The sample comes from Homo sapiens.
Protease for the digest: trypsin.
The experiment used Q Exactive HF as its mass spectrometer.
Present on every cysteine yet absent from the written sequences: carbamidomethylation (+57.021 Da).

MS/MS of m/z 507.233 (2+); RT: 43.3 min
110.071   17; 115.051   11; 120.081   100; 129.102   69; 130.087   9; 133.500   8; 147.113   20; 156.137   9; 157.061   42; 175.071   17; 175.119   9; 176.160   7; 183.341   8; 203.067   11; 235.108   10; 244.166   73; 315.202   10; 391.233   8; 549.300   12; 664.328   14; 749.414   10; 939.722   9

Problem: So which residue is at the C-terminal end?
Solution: Lysine (K).

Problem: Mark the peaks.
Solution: 120.081 [imm(F)]; 244.166 [y2]; 129.102 [y1-18]; 147.113 [y1]; 175.071 [a2]; 664.328 [y6]; 549.300 [y5]; 203.067 [b2]; 235.108 [FS internal]; 315.202 [y3]; 130.087 [y1-17]

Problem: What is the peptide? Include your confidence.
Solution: SDFDFSAPK (confident)